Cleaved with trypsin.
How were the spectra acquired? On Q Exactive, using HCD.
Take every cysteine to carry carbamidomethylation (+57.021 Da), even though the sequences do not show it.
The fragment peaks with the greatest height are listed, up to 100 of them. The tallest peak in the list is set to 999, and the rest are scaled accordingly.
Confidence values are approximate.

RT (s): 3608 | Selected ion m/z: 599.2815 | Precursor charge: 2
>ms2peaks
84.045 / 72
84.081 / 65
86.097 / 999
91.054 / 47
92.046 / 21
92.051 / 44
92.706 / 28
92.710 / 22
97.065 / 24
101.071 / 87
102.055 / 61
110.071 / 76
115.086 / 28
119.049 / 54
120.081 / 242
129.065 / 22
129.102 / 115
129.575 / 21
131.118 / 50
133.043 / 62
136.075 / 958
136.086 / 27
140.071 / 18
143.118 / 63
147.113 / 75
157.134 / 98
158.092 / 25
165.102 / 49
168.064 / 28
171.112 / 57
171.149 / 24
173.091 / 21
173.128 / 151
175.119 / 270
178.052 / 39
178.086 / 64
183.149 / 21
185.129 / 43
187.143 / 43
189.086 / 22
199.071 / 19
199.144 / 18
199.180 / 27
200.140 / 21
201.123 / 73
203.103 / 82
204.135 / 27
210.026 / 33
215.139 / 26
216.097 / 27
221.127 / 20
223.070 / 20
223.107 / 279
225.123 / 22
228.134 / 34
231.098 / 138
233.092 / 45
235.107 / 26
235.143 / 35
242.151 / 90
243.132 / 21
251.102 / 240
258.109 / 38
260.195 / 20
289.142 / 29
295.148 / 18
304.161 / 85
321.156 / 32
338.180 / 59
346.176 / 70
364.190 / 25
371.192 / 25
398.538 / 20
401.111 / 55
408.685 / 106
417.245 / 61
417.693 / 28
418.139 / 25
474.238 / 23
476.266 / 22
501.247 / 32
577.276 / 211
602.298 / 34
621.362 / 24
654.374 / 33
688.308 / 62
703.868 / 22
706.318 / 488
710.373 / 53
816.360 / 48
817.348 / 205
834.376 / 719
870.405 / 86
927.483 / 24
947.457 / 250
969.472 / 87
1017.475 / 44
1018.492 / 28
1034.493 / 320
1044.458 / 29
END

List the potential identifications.
YSIQECIER (prob. 99%)

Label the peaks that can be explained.
86.097 is L/I immonium, 136.075 is Y immonium, 834.376 is y6, 706.318 is y5, 1034.493 is y8, 223.107 is a2, 175.119 is y1, 947.457 is y7, 251.102 is b2, 577.276 is y4, 817.348 is y6-NH3, 173.128 is int(SI-CO), 408.685 is y6-H2O++, 242.151 is int(IQ), 101.071 is Q immonium, 304.161 is y2, 201.123 is int(SI), 84.045 is E-H2O immonium, 346.176 is b3-H2O, 133.043 is C(cam) immonium, 688.308 is y5-H2O, 102.055 is E immonium, 417.245 is y3, 816.360 is y6-H2O, 233.092 is b2-H2O, 1017.475 is y8-NH3, 258.109 is int(QE), 289.142 is y4++, 417.693 is y6++, 215.139 is int(IE-CO), 158.092 is y1-NH3, 364.190 is b3, 418.139 is int(QEC), 371.192 is int(IQE), 474.238 is y7++, 225.123 is int(IE-H2O), 243.132 is int(IE)

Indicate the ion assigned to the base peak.
That peak, m/z 86.097, is L/I immonium: the immonium ion of leucine or isoleucine.

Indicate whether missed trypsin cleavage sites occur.
No.

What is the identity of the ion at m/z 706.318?
The signal at m/z 706.318 corresponds to y5, namely the last 5 residues (ECIER), charge 1+.